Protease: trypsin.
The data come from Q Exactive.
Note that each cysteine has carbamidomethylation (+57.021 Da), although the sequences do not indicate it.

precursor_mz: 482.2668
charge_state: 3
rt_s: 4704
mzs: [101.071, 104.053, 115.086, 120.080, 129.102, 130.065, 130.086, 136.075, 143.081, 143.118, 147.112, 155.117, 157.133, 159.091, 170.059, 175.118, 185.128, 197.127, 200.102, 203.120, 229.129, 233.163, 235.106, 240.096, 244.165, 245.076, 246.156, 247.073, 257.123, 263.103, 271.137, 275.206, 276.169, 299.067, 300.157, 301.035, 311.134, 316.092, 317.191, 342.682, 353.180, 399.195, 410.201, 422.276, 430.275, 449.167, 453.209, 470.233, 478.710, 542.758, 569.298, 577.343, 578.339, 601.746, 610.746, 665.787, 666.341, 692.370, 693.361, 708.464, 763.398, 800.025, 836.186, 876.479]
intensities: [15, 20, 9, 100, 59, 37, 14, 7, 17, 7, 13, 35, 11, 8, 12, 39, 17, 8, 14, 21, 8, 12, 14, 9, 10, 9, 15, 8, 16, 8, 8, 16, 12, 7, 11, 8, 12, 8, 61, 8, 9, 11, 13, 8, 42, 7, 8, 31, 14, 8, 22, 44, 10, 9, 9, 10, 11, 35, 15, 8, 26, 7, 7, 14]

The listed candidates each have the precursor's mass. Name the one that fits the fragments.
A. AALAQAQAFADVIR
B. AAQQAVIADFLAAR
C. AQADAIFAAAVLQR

B, sequence AAQQAVIADFLAAR.

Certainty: 99%
Annotation: 101.071 immonium Q | 115.086 a2 | 120.080 immonium F | 143.081 b2 | 157.133 int IA-CO | 175.118 y1 | 185.128 int IA | 200.102 int AQ | 229.129 y2-NH3 | 235.106 int DF-CO | 246.156 y2 | 257.123 int QQ | 263.103 int DF | 271.137 b3 | 317.191 y3 | 399.195 b4 | 430.275 y4 | 453.209 b5-NH3 | 470.233 b5 | 569.298 b6 | 577.343 y5 | 692.370 y6 | 763.398 y7 | 876.479 y8